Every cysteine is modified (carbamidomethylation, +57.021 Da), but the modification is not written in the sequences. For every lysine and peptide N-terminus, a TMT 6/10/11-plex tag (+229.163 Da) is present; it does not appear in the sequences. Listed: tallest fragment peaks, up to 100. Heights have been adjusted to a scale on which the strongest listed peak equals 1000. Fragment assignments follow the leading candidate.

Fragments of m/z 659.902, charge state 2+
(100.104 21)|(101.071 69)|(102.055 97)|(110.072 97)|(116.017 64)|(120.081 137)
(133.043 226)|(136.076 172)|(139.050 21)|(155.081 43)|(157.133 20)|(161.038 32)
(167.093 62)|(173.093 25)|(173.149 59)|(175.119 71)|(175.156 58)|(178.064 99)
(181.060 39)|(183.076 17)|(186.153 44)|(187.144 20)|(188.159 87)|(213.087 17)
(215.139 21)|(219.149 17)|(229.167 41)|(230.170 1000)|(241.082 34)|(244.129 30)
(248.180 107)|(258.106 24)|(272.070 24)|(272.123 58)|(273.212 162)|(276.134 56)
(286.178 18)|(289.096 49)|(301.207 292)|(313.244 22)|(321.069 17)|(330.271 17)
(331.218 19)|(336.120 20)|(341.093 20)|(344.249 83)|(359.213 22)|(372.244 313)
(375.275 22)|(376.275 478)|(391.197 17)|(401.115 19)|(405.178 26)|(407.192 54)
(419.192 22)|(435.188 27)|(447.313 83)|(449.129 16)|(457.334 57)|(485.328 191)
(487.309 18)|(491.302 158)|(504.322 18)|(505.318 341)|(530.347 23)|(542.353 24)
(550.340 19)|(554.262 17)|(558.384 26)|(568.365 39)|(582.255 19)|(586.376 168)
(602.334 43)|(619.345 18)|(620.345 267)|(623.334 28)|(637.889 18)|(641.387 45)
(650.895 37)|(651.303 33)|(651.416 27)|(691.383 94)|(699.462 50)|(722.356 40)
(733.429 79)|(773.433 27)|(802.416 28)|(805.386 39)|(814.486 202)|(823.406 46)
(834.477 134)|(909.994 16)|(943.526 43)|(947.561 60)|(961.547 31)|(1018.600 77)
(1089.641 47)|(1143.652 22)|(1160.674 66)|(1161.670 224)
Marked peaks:
y1+	376.275
y2+	505.318
y3+	620.345
y4+	733.429
y5+	834.477
y6+	947.561
y7+	1018.600
b1+	301.207
b2+	372.244
b3+	485.328
b4+	586.376
b5+	699.462
b6+	814.486
b7+	943.526
y2-H2O+	487.309
y3-H2O+	602.334
b4-H2O+	568.365
a1+	273.212
a2+	344.249
a3+	457.334
a4+	558.384
p-H2O++	650.895
int. LT-CO	187.144
int. LT	215.139
int. ALT	286.178
imm. E	102.055
intact tag	230.170
Candidate: AALTIDEK
Conf.: 0.99
Runners-up: none
Modifications: only the fixed ones
Matched intensity: 55%
Cleavages seen: 7 of 7
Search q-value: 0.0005
From protein: Alpha-1-antiproteinase (SERPINA1, P34955)
Observed mass: 1317.789 Da
Order not fixed by the main ion series: none

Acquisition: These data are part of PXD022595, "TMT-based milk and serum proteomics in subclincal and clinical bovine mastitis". Sampled organism(s): Bos taurus. Sample conditions: material: serum. Digest: trypsin. The spectra were recorded on Q Exactive.